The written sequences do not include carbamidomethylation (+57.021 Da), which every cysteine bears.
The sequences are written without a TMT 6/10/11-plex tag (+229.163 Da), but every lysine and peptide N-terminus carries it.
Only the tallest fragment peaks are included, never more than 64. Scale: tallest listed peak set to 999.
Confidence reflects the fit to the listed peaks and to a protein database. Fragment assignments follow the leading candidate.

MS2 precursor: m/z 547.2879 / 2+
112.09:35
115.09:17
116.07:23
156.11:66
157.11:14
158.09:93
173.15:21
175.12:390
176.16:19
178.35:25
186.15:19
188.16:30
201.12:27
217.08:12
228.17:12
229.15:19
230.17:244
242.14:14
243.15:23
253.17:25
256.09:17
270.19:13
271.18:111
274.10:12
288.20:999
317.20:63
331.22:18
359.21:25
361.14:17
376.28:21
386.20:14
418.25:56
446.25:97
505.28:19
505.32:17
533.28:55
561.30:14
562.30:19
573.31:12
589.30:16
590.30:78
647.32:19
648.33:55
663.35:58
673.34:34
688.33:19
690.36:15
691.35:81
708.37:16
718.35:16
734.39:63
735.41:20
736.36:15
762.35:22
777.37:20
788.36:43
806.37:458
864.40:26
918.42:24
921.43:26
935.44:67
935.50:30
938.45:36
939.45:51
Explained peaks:
- 175.12: y1
- 288.20: y2
- 561.30: y5
- 648.33: y6
- 777.37: y7
- 317.20: b1
- 446.25: b2
- 533.28: b3
- 590.30: b4
- 691.35: b5
- 806.37: b6
- 157.11: y1-H2O
- 158.09: y1-NH3
- 270.19: y2-H2O
- 271.18: y2-NH3
- 386.20: y3-NH3
- 673.34: b5-H2O
- 788.36: b6-H2O
- 418.25: a2
- 505.28: a3
- 562.30: a4
- 663.35: a5
- 217.08: internal ES
- 256.09: internal ESG-H2O
- 274.10: internal ESG
- 361.14: internal SGTD
- 112.09: R-NH3 immonium
- 230.17: cleaved tag
Peptide call: SESGTDLR [high]
Mods: only the fixed ones | Chemical formula: C41[13C]4H77N12[15N]O18 | Calculated monoisotopic mass: 1092.5614 Da | Precursor error: -0.1 ppm | Bonds covered: 7 of 7 | Taxon: Homo sapiens | Observed mass: 1092.561 Da | Residues whose order the peaks leave open: none

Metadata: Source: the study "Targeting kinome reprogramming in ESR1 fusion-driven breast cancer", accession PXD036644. Organisms in this study: Homo sapiens and Mus musculus. Experimental condition: material: patient-derived xenograft tumor; clinical group: ER-positive breast cancer; fraction: 05. Proteins were subjected to digestion with trypsin. Measured on LTQ Orbitrap (HCD).